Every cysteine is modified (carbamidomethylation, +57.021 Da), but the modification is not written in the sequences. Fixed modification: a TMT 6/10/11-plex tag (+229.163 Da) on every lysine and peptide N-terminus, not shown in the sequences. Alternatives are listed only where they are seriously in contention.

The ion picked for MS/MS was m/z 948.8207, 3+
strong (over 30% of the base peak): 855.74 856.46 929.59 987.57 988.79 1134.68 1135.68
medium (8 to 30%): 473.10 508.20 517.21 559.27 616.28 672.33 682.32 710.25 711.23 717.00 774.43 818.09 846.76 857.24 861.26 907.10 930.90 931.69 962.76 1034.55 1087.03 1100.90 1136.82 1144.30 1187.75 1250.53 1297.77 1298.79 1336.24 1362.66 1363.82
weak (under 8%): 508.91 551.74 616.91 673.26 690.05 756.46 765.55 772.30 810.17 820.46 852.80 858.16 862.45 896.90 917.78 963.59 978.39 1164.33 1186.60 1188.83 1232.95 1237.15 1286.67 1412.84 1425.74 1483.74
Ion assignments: 559.27 [y4], 672.33 [y5], 987.57 [y8], 1134.68 [y9], 1297.77 [y10], 1425.74 [y11], 861.26 [b7], 517.21 [b9++], 1362.66 [b12], 682.32 [b12++], 710.25 [b13++], 774.43 [b14++], 855.74 [b15++], 929.59 [b16++], 1087.03 [b19++], 772.30 [b6-H2O], 846.76 [b15-H2O++], 673.26 [y5 M+1], 862.45 [b7 M+1], 1135.68 [y9 M+1], 1363.82 [b12 M+1]
Candidate sequences:
  GGDETTATASELGQYFPAFLWVVR (prob. 90%)
Molecular formula: C128[13C]4H195N30[15N]O39
Theoretical neutral mass: 2843.4333 Da
Explained intensity: 45%
Bonds covered: 9 of 23
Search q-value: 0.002
Protein's organism: Paratrimastix pyriformis
Measured neutral mass: 2843.440 Da
Stretches of unproven order: G1-A7, T8-A9, S10-L12, P17-F19, W21-R24

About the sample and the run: Organism(s): Paratrimastix pyriformis. The sample: material: cells; tmt channels: differential centrifugation subcellular fractions (LOPIT). The proteins underwent trypsin digestion. Fragment spectra were generated by CID and measured on Orbitrap Fusion. The fragment scans are low resolution (about ±0.5 m/z).